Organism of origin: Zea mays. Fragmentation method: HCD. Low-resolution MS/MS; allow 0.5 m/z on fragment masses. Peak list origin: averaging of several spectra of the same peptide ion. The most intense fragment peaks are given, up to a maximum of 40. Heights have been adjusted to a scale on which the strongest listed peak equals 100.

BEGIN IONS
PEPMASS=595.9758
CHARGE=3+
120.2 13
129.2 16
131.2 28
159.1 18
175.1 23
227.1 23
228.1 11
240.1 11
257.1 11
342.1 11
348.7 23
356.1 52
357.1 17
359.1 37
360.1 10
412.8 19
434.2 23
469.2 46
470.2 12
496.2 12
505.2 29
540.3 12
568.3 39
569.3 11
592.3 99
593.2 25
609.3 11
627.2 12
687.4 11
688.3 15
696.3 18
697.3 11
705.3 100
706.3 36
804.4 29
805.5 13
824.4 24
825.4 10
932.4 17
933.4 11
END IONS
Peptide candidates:
  SAPEELVQQVLSAGW[Oxidation]R [99%]
Mods: oxidation on W15; Calculated monoisotopic mass: 1784.9057 Da; Explained intensity: 58%; Protein's organism: Zea mays; Stretches of unproven order: S1-A2, P3-L6, V7-Q8, G14-W15
Peak identities: 705.3 [y6] | 592.3 [y5] | 359.1 [y2-H2O] | 706.3 [y6 13C] | 804.4 [y7] | 505.2 [y4] | 593.2 [y5 13C] | 434.2 [y3] | 175.1 [y1] | 696.3 [b14-H2O^2+] | 159.1 [b2] | 932.4 [y8] | 688.3 [y6-NH3] | 805.5 [y7 13C] | 496.2 [b5-H2O] | 627.2 [b6] | 687.4 [y6-H2O] | 609.3 [b6-H2O] | 933.4 [y8 13C] | 360.1 [y2-H2O 13C]